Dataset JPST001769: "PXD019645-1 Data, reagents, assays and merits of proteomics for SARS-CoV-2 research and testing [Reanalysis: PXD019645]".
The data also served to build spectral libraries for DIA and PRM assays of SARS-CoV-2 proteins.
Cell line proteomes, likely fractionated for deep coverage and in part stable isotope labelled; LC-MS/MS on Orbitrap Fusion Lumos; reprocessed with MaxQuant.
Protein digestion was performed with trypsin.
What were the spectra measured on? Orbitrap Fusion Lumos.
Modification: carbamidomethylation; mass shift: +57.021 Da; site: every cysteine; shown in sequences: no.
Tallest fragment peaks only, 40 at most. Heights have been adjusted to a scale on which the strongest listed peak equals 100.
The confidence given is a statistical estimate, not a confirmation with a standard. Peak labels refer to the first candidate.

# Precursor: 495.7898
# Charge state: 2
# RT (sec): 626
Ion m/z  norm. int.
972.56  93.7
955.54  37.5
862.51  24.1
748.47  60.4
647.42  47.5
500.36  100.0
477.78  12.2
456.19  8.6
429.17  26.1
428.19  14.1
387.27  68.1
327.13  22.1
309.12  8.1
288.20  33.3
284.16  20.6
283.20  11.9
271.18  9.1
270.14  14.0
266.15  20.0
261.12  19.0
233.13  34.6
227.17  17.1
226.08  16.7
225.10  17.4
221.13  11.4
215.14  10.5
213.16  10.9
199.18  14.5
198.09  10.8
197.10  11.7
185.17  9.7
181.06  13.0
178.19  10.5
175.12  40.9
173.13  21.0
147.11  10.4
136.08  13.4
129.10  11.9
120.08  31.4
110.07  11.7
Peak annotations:
175.12	y1
288.20	y2
387.27	y3
500.36	y4
647.42	y5
748.47	y6
862.51	y7
271.18	y2-NH3
225.10	b2-H2O
226.08	b2-NH3
327.13	b3-NH3
185.17	int(LV-CO)
213.16	int(LV)
120.08	immonium F
Peptide: QNTFLVLR
Chance of being right: 99%
Molecular formula: C45H75N13O12 | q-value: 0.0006 | Measured neutral mass: 989.565 Da | Residues whose order the peaks leave open: none